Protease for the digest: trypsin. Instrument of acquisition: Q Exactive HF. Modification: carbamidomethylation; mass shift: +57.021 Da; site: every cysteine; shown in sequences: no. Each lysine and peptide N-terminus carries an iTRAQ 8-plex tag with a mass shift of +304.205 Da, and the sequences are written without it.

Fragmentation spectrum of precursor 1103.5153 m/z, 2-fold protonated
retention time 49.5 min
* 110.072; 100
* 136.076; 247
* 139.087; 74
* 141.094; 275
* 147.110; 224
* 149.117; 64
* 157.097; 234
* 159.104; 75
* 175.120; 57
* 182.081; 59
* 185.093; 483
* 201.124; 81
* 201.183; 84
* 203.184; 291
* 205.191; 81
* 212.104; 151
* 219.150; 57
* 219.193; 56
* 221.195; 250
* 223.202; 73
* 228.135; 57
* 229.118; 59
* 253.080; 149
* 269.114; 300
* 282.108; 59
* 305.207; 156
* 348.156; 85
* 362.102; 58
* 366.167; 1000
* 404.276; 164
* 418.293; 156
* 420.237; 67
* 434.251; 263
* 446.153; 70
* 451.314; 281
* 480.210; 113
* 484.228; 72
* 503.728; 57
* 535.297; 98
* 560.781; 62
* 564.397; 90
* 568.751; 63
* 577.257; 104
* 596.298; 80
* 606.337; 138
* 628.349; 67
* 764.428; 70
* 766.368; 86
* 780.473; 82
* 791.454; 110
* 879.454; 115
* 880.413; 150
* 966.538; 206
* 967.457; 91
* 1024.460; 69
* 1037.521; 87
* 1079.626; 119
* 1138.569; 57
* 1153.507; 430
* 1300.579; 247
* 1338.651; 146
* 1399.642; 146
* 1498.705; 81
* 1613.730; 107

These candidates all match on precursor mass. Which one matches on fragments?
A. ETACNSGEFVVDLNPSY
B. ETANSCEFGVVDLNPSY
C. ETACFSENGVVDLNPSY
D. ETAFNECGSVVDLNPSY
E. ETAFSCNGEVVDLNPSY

Choice A, ETACNSGEFVVDLNPSY. How many b and y ions match? 16 for A, 12 for B, 12 for C, 11 for D and 11 for E.

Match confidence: 0.99
Fragment ions: {"y1": 182.081, "y2": 269.114, "y3": 366.167, "y4": 480.210, "b1": 434.251, "b2": 535.297, "b3": 606.337, "b4": 766.368, "b5": 880.413, "b6": 967.457, "b7": 1024.460, "b8": 1153.507, "b9": 1300.579, "b10": 1399.642, "b11": 1498.705, "b12": 1613.730, "y3-H2O": 348.156, "immonium Y": 136.076}